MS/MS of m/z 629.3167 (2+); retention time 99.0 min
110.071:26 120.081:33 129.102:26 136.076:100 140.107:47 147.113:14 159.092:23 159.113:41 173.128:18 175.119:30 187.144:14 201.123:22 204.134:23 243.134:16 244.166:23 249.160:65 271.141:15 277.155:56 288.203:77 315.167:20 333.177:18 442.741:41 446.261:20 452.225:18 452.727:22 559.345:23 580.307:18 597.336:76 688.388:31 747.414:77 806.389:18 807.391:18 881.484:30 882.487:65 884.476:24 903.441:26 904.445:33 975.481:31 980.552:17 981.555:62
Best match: none found

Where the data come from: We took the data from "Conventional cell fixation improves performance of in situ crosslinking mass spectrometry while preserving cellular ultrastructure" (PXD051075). The study covers Escherichia coli and Homo sapiens. The digestion used trypsin. Instrument used: Orbitrap Eclipse. Fragmentation used: HCD.